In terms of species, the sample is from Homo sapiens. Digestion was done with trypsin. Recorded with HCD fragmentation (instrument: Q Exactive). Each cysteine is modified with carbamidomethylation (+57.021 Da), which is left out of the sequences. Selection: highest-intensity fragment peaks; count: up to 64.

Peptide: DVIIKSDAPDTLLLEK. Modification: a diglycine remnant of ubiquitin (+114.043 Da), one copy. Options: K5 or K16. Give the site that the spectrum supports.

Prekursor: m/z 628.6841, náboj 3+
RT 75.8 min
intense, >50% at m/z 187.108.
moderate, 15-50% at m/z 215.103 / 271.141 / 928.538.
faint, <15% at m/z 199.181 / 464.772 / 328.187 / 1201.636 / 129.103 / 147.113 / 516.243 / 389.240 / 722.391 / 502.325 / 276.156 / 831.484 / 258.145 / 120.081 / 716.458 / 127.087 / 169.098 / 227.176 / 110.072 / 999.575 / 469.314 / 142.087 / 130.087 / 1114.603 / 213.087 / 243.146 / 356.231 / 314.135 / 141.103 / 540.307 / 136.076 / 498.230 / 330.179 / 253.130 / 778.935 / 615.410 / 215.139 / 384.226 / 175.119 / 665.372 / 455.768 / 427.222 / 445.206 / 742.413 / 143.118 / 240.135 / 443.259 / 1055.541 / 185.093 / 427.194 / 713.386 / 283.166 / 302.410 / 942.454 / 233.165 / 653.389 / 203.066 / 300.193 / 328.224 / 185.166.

The modification is on K5: DVIIK(gg)SDAPDTLLLEK. y8²⁺ at 464.772, y8 at 928.538 and y11 at 1201.636 can be matched with the modification on K5, but not with it on K16.

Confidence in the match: very high
Explained peaks: y1 at 147.113, y2 at 276.156, y3 at 389.240, y4 at 502.325, y5 at 615.410, y6 at 716.458, y7 at 831.484, y8 at 928.538, y8²⁺ at 464.772, y9 at 999.575, y10 at 1114.603, y11 at 1201.636, y12²⁺ at 722.391, y13²⁺ at 778.935, b2 at 215.103, b3 at 328.187, y1-H2O at 129.103, y1-NH3 at 130.087, y2-H2O at 258.145, y8-H2O²⁺ at 455.768, y12-H2O²⁺ at 713.386, a2 at 187.108, a3 at 300.193, int AP-CO at 141.103, int AP at 169.098, int PD-CO at 185.093, int II-CO at 199.181, int SD at 203.066, int PD at 213.087, int TL at 215.139, int II at 227.176, int PDT at 314.135, int TLL at 328.224, int K(gg)S at 330.179, int IK(gg) at 356.231, int K(gg)SD-H2O at 427.194, int PDTL at 427.222, int IK(gg)S at 443.259, int K(gg)SD at 445.206, int IIK(gg) at 469.314, int K(gg)SDA at 516.243, int PDTLL at 540.307, int PDTLLL at 653.389